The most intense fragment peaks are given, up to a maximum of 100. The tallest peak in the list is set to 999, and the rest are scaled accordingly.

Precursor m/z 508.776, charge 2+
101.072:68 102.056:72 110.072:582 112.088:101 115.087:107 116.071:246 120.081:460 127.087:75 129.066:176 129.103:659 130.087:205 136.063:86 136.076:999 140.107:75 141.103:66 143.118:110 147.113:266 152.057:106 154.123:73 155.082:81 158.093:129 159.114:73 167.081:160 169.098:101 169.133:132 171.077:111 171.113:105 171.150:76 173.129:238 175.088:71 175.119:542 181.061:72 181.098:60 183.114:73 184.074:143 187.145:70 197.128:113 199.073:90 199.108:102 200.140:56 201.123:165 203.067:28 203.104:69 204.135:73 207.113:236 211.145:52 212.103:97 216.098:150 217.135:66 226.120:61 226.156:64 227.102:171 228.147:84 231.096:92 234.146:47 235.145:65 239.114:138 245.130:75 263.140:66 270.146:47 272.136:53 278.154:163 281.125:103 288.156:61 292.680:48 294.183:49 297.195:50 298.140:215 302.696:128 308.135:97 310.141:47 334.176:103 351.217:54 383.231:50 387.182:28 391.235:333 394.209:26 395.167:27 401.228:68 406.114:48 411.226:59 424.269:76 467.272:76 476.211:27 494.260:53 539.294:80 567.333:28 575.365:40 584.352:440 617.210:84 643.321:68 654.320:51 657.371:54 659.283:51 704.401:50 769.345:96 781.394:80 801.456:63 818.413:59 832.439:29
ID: TNPEALPFK
Estimated probability: 90%
Formula: C47H73N11O14
Intensity explained: 20%
Cleavages seen: 6 of 8
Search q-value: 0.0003
Protein match: ATP-dependent RNA helicase cyt-19, mitochondrial (cyt-19, Q1K8F7)
Protein positions: 343-351
Residues whose order the peaks leave open: T1-N2, A5-L6
Assigned peaks:
m/z 147.113: y1+
m/z 294.183: y2+
m/z 391.235: y3+
m/z 575.365: y5+
m/z 704.401: y6+
m/z 801.456: y7+
m/z 401.228: y7++
m/z 216.098: b2+
m/z 129.103: y1-H2O+
m/z 130.087: y1-NH3+
m/z 199.073: b2-NH3+
m/z 102.056: Imm-E
m/z 120.081: Imm-F

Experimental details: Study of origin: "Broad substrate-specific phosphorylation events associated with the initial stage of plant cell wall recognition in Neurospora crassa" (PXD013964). The specimen is from Neurospora crassa. Recorded for this sample: strain: FGSC 2489; genotype: wild type; medium: Vogel's salts, pre-grown on 2% sucrose; treatment: glucomannodextrins; dose: 2 mM; time: 2 minute; extract: IMAC phosphopeptide enrichment. Digestion: trypsin. MS/MS acquired on Q Exactive.